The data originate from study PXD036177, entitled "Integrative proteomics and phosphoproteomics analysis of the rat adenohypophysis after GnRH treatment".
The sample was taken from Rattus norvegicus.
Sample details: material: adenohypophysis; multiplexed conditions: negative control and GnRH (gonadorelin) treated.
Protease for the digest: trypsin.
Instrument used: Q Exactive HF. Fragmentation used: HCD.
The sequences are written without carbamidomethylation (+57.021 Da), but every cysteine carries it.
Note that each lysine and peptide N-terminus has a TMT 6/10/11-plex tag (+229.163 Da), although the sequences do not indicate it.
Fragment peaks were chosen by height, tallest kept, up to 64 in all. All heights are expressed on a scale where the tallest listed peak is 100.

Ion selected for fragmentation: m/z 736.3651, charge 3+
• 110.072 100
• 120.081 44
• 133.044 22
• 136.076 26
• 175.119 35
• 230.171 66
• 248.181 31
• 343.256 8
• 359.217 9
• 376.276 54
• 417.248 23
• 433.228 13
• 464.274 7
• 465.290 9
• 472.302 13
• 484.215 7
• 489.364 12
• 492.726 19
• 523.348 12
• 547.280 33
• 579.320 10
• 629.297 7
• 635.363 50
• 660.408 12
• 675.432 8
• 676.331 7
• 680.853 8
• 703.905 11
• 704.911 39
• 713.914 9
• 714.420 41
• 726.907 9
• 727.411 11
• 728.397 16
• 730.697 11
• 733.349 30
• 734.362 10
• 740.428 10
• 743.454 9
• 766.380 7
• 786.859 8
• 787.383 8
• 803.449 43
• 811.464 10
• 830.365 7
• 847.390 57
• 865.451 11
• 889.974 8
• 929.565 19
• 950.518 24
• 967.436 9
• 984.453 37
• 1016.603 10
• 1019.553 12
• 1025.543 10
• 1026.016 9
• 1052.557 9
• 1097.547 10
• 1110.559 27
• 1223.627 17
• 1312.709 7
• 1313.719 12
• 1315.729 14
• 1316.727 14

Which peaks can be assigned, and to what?
- y1+ +R, 175.119
- y3+ +LE, 417.248
- y6+ +GSD, 676.331
- y7+ +G, 733.349
- y8+ +N, 847.390
- y9+ +H, 984.453
- y9++, 492.726
- y10+ +I, 1097.547
- y11++ +C, 629.297
- y14++ +PAF, 786.859
- b1+ +E, 359.217
- b2+ +L, 472.302
- b3+ +Y, 635.363
- b5+ +PA, 803.449
- b6+ +F, 950.518
- b7+ +C, 1110.559
- b8+ +I, 1223.627
- b9++ +H, 680.853
- b11++ +NG, 766.380
- y8-NH3+, 830.365
- y9-NH3+, 967.436
- y9-NH3++, 484.215
- p-NH3+++, 730.697
- H immonium, 110.072
- F immonium, 120.081
- C(cam) immonium, 133.044
- Y immonium, 136.076
- whole tag, 230.171

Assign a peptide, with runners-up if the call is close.
ELYPAFCIHNGGSDLER
Confidence in the match: almost certain

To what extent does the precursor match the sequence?
The deviation from the calculated m/z of 736.3633 is +2.5 ppm.